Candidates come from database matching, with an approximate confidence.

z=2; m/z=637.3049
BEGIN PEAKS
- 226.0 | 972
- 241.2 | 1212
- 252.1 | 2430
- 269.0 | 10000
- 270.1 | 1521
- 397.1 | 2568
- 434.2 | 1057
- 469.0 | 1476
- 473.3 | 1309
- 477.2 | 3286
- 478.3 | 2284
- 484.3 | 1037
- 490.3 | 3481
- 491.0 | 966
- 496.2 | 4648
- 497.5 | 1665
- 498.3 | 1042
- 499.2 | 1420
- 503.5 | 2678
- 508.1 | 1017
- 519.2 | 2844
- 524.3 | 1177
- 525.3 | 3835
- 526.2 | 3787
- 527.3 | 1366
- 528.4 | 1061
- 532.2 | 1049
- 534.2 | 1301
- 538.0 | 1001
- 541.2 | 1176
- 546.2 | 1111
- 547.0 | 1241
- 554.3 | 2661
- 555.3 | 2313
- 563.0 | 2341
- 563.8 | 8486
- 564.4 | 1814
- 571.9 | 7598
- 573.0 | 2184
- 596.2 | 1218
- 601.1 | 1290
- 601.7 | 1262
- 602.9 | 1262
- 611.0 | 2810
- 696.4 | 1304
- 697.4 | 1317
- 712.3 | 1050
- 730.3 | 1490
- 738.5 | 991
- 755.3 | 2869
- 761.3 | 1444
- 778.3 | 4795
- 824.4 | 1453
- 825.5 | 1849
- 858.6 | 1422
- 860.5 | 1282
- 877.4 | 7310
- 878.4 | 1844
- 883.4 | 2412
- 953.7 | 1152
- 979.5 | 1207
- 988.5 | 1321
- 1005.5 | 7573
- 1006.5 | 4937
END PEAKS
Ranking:
1) MHKVMQKNEE | very high
Modifications: none; Monoisotopic mass: 1272.5955 Da; Taxon: Schizosaccharomyces pombe; Precursor neutral mass: 1272.595 Da; Stretches of unproven order: M5-Q6, N8-E9
Matched peaks:
ion	m/z
b2	269.0
b3	397.1
b4	496.2
y4	519.2
b9 2+	563.8
y9 2+	571.9
b6	755.3
y6-NH3	761.3
y6	778.3
y7	877.4
y7 isotope	878.4
b7	883.4
b8-H2O	979.5
y8	1005.5
y8 isotope	1006.5

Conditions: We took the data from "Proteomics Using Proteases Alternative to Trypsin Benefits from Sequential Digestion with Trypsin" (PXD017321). Sample origin: Schizosaccharomyces pombe OY26. Sample details: strain: oy26; material: whole cell lysate; extract: in-gel digest with GluC. The sample was digested using Glu-C. The instrument was LTQ Orbitrap Elite, and the fragmentation method was CID. Fragment tolerance: 0.5 m/z.